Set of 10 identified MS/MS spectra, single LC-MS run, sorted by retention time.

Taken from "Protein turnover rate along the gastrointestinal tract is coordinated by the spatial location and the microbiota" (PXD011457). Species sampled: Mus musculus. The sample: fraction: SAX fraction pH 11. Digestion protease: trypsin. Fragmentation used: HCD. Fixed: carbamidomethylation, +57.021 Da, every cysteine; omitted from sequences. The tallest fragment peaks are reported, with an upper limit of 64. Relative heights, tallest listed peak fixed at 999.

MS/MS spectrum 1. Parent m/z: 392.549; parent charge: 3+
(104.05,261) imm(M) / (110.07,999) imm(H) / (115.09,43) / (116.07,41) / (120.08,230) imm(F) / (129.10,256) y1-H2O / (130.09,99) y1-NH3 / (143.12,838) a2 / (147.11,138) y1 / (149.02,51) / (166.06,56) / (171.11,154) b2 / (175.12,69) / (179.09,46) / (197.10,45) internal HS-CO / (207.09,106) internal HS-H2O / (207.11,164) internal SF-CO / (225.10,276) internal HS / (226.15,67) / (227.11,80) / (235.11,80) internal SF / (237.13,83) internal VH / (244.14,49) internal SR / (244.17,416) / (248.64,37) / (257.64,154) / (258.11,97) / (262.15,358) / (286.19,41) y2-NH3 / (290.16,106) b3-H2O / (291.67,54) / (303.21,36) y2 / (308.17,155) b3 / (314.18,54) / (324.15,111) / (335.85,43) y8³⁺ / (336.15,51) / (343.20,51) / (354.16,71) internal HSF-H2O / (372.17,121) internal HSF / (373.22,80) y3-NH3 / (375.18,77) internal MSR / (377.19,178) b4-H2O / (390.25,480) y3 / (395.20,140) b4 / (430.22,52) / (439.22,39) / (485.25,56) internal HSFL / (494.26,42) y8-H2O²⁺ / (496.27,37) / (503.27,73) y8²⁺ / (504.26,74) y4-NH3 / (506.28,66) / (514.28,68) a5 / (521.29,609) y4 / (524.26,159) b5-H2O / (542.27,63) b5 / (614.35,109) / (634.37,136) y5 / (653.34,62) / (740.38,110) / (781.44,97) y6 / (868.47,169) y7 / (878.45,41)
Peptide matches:
#1 AVHSFLMSRK, probability 0.99
Theoretical neutral mass: 1174.6281 Da
Species: Mus musculus

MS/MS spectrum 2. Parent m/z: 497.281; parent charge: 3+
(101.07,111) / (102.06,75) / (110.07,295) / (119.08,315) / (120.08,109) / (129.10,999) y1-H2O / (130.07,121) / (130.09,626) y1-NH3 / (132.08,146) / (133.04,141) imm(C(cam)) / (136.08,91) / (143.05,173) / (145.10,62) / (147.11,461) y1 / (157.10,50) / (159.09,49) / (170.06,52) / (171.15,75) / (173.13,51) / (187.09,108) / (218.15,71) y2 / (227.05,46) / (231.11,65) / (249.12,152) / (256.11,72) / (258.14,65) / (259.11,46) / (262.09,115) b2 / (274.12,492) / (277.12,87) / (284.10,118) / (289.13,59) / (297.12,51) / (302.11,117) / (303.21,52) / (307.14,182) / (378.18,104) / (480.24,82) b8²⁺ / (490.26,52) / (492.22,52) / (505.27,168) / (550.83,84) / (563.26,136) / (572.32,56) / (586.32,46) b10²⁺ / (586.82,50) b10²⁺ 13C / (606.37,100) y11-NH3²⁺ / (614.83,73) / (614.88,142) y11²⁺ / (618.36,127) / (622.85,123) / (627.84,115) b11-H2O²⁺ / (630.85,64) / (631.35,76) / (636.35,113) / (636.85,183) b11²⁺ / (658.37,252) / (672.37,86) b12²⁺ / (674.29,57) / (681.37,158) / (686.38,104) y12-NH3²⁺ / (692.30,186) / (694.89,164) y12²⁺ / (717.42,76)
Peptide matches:
#1 TCNSARIRVLTAK, probability 0.99
Theoretical neutral mass: 1488.8195 Da
Species: Mus musculus

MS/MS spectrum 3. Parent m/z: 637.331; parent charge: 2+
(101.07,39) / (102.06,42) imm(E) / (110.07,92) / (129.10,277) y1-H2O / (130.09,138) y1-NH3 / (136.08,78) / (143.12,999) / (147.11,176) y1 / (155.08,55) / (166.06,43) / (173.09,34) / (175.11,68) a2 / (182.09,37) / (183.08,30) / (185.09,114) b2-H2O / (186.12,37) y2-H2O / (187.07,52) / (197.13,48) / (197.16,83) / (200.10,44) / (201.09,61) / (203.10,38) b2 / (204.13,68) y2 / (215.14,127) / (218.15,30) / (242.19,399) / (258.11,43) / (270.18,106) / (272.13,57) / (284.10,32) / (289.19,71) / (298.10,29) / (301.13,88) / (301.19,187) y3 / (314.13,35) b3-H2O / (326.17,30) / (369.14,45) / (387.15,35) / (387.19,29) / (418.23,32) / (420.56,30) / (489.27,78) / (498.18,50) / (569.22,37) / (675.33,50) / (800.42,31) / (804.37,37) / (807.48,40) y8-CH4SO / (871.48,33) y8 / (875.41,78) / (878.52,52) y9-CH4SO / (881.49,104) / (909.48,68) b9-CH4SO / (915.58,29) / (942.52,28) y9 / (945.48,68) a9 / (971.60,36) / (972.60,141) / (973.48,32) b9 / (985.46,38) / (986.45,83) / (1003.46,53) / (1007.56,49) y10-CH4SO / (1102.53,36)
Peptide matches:
#1 TTEAGPRM[Oxidation]IPGK, probability 0.99
Theoretical neutral mass: 1272.6496 Da
Species: Mus musculus

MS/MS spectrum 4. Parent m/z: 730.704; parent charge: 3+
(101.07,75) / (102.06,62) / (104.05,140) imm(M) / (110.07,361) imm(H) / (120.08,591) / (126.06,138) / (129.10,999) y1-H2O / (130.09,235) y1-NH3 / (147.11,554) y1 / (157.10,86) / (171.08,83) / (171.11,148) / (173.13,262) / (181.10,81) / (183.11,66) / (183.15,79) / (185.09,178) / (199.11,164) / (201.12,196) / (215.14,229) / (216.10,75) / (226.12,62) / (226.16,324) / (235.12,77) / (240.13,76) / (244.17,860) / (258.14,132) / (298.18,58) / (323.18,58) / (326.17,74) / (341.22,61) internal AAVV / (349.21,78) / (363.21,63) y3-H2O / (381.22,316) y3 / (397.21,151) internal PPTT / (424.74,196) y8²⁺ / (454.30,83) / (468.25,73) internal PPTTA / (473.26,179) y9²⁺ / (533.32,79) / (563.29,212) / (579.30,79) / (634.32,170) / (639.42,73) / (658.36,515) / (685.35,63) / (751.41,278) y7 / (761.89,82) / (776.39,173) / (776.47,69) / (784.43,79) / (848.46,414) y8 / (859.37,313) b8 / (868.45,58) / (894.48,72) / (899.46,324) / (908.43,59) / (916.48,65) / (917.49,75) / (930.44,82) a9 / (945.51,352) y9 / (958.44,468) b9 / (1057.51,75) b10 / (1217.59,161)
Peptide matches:
#1 [Acetyl]-MNGDTRAAVVTSPPPTTAPHK, probability 0.85
Theoretical neutral mass: 2189.0899 Da
Species: Mus musculus

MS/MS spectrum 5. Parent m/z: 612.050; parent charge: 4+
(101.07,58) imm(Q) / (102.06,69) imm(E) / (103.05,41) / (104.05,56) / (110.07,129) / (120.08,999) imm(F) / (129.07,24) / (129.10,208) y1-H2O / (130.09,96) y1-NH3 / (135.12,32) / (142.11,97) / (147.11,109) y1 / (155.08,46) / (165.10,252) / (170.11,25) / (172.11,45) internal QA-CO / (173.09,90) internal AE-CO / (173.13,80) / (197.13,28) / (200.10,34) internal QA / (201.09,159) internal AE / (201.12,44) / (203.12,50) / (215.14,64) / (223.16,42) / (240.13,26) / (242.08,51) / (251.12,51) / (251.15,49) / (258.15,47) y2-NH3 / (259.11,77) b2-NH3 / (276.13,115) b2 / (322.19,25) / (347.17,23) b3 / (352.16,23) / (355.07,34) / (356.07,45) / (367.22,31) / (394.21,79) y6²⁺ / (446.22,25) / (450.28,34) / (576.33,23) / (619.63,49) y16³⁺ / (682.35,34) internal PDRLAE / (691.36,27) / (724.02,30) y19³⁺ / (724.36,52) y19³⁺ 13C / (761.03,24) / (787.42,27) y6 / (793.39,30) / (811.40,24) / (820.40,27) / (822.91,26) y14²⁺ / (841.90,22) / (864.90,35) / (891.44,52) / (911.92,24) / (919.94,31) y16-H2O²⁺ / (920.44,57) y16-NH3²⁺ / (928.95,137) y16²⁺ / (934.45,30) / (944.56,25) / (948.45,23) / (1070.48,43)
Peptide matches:
#1 FQAEIPDRLAEGESDNRNQQK, probability 0.90
Theoretical neutral mass: 2444.1680 Da
Species: Mus musculus

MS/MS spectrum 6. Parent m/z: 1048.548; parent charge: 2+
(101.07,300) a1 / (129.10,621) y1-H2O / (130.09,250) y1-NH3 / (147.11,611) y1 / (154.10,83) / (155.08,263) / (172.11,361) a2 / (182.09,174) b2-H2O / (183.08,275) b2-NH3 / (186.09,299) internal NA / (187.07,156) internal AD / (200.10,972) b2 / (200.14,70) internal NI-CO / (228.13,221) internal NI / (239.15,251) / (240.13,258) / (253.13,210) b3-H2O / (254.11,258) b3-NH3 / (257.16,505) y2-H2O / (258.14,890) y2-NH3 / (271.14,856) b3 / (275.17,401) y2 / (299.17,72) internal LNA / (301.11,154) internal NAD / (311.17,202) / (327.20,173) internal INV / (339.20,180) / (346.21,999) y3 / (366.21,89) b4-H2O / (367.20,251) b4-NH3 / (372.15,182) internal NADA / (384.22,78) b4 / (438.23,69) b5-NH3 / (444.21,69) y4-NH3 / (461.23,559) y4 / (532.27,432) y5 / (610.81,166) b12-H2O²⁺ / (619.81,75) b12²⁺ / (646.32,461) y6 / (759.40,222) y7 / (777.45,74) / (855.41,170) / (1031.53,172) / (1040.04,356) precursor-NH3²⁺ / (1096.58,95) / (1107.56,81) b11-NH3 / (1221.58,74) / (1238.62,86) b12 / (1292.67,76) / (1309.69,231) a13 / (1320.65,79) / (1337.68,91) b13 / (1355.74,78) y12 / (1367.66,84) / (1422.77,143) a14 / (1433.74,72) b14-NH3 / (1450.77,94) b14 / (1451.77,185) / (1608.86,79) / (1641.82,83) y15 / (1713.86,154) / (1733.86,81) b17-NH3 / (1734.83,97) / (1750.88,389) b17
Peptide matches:
#1 QAALAGNDRNINVLNADAQK, probability 0.99
Theoretical neutral mass: 2095.0770 Da
Species: Mus musculus

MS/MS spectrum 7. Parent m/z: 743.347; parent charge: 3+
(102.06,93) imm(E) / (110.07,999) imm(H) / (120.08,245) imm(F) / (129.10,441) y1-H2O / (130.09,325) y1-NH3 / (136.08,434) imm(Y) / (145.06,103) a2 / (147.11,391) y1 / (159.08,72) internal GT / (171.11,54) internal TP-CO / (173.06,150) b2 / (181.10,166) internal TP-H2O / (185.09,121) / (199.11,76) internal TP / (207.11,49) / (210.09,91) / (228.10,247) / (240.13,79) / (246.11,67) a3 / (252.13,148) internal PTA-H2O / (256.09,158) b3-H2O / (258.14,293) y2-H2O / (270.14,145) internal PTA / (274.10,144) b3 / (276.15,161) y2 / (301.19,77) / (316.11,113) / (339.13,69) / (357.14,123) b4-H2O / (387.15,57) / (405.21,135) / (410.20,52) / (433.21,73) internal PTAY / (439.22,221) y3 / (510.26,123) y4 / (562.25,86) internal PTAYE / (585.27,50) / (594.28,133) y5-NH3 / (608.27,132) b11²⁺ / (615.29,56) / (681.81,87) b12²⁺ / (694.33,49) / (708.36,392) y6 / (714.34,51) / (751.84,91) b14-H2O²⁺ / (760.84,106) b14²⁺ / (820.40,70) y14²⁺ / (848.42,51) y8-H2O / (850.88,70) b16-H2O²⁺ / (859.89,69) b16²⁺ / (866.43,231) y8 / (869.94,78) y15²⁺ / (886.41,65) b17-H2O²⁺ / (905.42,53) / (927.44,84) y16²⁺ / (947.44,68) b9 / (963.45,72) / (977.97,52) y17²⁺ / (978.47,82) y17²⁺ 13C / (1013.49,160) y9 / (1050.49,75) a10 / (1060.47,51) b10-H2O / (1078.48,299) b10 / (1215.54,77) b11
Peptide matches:
#1 DGTTDVTRTMHFGTPTAYEK, probability 0.99
Theoretical neutral mass: 2227.0215 Da
Species: Mus musculus

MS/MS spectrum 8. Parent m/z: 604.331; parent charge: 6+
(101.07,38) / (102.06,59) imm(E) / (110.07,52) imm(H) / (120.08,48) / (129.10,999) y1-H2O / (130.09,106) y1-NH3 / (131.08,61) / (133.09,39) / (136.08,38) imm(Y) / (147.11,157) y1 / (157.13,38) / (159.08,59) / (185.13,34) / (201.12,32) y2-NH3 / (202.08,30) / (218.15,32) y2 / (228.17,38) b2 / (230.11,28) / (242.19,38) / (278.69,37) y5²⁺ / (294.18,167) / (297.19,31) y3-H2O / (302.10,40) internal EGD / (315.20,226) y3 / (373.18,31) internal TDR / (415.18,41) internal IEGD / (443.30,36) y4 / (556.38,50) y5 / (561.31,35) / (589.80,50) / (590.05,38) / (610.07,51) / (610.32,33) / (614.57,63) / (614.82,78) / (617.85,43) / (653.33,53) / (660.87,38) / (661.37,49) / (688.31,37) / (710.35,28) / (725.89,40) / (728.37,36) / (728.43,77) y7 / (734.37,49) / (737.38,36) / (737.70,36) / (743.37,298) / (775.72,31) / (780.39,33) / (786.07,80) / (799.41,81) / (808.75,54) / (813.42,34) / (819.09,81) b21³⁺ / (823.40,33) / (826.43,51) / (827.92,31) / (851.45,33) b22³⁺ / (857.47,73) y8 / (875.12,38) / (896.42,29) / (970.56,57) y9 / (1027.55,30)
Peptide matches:
#1 VKTDRPLPENPYHSRARPEPNPVIEGDLKPAK, probability 0.90
Theoretical neutral mass: 3619.9223 Da
Species: Mus musculus

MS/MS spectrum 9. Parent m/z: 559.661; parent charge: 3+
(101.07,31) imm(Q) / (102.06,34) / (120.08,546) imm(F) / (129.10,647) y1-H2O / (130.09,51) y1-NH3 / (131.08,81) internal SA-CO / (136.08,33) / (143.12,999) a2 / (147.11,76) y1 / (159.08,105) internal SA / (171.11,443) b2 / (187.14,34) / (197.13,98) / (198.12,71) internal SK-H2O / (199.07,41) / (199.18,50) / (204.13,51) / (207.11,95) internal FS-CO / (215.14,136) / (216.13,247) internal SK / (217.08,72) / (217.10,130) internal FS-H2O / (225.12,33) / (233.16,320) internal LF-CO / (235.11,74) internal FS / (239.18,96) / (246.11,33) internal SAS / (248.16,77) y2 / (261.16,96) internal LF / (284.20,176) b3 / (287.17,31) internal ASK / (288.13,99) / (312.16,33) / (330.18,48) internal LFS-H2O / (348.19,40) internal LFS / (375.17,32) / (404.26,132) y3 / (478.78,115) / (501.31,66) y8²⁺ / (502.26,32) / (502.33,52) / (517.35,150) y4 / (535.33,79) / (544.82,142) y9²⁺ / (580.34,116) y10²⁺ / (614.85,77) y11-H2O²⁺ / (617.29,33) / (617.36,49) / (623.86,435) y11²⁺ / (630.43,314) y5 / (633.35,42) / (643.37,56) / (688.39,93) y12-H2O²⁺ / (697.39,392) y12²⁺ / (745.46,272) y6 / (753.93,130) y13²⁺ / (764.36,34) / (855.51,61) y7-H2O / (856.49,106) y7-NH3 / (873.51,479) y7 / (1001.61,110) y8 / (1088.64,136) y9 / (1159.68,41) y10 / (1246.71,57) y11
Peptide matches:
#1 GLLFSASKQDLLRTK, probability 0.99
Theoretical neutral mass: 1675.9621 Da
Species: Mus musculus

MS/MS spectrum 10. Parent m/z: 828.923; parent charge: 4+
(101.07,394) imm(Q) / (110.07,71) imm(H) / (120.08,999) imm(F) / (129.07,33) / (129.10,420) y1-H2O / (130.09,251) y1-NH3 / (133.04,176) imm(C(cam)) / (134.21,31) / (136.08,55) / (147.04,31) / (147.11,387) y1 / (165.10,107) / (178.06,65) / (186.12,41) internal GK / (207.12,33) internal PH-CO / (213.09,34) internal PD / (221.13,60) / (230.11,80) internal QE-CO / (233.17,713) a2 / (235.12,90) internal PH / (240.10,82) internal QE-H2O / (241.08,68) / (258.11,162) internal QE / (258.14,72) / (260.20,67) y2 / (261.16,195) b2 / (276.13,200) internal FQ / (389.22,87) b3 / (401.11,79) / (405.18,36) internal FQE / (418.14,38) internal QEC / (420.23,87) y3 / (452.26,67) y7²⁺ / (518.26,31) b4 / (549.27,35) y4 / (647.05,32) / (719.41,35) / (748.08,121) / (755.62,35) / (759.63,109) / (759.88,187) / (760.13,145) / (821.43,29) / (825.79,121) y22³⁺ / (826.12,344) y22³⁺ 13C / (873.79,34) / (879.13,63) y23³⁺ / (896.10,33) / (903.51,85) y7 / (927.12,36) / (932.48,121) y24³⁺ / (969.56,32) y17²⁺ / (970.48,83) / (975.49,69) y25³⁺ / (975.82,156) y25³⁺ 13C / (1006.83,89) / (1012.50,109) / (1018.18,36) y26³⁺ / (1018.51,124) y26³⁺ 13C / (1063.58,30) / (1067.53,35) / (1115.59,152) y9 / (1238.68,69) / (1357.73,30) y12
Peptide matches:
#1 LFQECCPHSTDRVVLIGGKPDRVVECIK, probability 0.90
Theoretical neutral mass: 3311.6577 Da
Species: Mus musculus